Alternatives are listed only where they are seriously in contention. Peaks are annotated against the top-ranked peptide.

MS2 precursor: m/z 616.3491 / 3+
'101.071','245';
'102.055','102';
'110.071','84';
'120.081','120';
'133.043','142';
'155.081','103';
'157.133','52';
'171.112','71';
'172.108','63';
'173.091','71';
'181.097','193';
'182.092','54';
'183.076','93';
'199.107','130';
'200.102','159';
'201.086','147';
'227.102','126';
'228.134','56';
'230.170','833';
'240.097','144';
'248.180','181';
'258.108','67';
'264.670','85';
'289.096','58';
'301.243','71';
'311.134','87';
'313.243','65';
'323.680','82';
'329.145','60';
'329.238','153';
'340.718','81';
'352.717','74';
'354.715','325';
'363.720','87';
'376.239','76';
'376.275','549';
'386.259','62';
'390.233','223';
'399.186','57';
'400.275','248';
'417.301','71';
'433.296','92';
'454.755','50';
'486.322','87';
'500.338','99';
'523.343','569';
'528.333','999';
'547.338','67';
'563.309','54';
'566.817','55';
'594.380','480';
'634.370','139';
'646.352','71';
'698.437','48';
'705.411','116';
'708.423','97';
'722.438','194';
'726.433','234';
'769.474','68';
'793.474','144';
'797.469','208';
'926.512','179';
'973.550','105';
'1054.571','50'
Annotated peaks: y1 at 376.275 | y2 at 523.343 | y3 at 594.380 | y4 at 722.438 | y5 at 793.474 | b1 at 329.238 | b2 at 400.275 | b3 at 528.333 | b5 at 726.433 | b6 at 797.469 | b7 at 926.512 | b8 at 1054.571 | y4-NH3 at 705.411 | b5-H2O at 708.423 | a1 at 301.243 | a3 at 500.338 | a5 at 698.437 | a6 at 769.474 | internal-TA-H2O at 155.081 | internal-PT-CO at 171.112 | internal-AQ-CO at 172.108 | internal-TA at 173.091 | internal-PT-H2O at 181.097 | internal-AE-H2O at 183.076 | internal-PT at 199.107 | internal-AQ at 200.102 | internal-AE at 201.086 | internal-EQ-H2O at 240.097 | internal-EQ at 258.108 | internal-AEQ-H2O at 311.134 | internal-AEQ at 329.145 | internal-PTAE at 399.186 | Imm-Q at 101.071 | Imm-E at 102.055 | Imm-F at 120.081 | tag ion at 230.170
Best hit: [TMT6plex]-VAQPTAEQAQAFK[TMT6plex]
Probability correct: 99%
Modifications: a TMT 6/10/11-plex tag on the N-terminus and a TMT 6/10/11-plex tag on K13
Molecular formula: C77[13C]8H137N19[15N]2O24
Intensity explained: 73%
Protein: Serine/threonine-protein kinase A-Raf (Araf, P04627)
Residues: 338-350
Protein's organism: Mus musculus
Order taken from the database: P4-T5

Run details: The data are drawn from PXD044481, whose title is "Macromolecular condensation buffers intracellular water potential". Sample: Mus musculus. Conditions of this sample: material: primary lung fibroblasts; tmt channels: control, hypoosmotic, hyperosmotic, low temperature, high temperature (duplicates) mixed in one run. The sample was digested using trypsin. Recorded with HCD fragmentation (instrument: Q Exactive).